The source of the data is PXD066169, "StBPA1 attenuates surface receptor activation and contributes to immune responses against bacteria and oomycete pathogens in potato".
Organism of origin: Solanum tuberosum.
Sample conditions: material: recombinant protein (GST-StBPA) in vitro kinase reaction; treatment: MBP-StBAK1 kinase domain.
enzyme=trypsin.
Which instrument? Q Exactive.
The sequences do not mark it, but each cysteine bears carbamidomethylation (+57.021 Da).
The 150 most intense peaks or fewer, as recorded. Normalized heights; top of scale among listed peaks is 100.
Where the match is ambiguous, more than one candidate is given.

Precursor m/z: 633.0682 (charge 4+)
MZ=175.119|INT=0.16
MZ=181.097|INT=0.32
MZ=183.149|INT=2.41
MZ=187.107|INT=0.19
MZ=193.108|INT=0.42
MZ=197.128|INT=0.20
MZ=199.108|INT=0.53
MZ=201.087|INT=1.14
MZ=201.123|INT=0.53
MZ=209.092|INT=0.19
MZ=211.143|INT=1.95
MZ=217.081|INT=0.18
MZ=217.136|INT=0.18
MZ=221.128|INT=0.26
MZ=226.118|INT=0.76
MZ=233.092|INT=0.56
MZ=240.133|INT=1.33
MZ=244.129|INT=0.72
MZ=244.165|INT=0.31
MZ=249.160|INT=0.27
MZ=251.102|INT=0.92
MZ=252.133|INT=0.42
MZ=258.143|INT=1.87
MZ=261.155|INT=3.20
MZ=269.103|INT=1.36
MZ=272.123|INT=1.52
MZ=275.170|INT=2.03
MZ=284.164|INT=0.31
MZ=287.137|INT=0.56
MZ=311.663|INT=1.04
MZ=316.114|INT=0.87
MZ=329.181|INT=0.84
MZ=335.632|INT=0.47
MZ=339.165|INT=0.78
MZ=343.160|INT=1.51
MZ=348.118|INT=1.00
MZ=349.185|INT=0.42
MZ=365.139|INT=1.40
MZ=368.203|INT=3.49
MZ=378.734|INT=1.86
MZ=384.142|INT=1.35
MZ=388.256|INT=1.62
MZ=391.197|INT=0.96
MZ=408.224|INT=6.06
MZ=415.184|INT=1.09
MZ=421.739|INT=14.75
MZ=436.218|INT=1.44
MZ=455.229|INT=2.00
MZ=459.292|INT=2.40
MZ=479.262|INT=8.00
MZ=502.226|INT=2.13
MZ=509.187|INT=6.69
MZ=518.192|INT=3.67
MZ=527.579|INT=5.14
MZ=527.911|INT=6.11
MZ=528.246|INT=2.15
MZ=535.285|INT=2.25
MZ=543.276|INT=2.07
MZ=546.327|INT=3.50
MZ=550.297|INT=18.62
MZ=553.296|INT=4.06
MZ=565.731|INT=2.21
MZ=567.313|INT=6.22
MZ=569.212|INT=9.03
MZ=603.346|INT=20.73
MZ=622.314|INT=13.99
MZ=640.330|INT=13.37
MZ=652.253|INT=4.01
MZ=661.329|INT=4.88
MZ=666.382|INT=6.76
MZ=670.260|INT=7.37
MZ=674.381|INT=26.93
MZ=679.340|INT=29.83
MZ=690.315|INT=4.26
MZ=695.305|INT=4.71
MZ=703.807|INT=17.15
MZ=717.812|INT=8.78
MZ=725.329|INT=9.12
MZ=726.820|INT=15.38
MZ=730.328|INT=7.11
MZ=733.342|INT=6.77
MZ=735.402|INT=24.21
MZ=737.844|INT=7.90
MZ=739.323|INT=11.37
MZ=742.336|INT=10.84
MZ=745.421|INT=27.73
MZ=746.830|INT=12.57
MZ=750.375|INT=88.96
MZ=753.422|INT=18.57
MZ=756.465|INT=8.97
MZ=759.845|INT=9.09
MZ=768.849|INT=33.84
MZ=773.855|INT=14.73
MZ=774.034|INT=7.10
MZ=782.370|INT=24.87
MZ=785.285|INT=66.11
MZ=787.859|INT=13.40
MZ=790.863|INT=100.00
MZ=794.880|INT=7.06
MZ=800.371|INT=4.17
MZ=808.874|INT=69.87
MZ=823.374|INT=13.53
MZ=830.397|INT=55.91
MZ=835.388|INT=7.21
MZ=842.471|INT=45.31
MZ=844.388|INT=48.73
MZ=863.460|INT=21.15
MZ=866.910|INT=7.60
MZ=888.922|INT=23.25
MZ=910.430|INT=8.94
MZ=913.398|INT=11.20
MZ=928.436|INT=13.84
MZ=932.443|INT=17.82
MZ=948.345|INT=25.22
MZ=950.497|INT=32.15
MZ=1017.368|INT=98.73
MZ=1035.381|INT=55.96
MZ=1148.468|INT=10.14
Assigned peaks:
mz,ion
275.17,y(2) +QK
388.26,y(3) +I
459.29,y(4) +A
546.33,y(5) +S
603.35,y(6) +G
674.38,y(7) +A
745.42,y(8) +A
842.47,y(9) +P
421.74,y(9) 2+
742.34,y(15) 2+
790.86,y(16) 2+ +P
888.92,y(18) 2+ +PV
932.44,y(19) 2+ +S
211.14,b(2) +LP
567.31,b(6)
666.38,b(7) +V
753.42,b(8) +S
258.14,y(2)-NH3
329.18,y(7)-NH3 2+
735.40,b(8)-H2O
183.15,a(2)
240.13,internal-APA
287.14,internal-TNA
543.28,internal-PTASVS
553.30,internal-PPTASV
Hits: {"LPPTASVSPVPTESTNAPAAGSAIQK and a calcium ion in place of two protons (+37.947 Da), position not fixed by the fragments": "strong"}
Protein: Nucleic acid binding protein (LOC102601596, M1CKN2)
Residues: 81-106
Observed mass: 2528.244 Da